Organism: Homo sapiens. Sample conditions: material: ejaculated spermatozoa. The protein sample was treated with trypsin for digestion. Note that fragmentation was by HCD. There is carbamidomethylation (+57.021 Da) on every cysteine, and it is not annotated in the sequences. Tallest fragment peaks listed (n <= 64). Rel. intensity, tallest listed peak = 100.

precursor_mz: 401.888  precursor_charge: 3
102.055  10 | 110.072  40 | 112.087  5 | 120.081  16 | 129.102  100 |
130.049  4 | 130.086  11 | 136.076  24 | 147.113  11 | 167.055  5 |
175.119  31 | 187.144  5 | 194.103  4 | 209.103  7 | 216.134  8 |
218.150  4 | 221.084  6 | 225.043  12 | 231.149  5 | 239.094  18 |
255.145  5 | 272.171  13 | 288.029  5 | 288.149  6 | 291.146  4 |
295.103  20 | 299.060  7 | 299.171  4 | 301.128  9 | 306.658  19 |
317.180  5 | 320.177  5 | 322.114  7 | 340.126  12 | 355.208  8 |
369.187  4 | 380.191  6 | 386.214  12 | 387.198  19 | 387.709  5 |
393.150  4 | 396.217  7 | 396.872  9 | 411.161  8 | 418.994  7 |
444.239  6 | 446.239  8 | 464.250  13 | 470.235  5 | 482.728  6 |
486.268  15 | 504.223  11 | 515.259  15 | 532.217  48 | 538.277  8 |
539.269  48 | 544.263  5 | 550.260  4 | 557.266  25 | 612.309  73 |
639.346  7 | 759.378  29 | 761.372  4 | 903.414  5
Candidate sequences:
- KTSKFPENPR 0.99
Modified residues: none; Chemical formula: C53H86N16O16; Monoisotopic mass: 1202.6408 Da; Share of listed intensity explained: 31%; Protein's organism: Homo sapiens; Precursor neutral mass: 1202.642 Da
Fragment ions: 175.12 is y1, 272.17 is y2, 386.21 is y3, 515.26 is y4, 612.31 is y5, 306.66 is y5^2+, 759.38 is y6, 380.19 is y6^2+, 444.24 is y7^2+, 538.28 is y9^2+, 317.18 is b3, 255.15 is y2-17, 369.19 is y3-17, 299.17 is b3-18, 464.25 is TSKF internal, 102.06 is E immonium, 112.09 is R-17 immonium, 120.08 is F immonium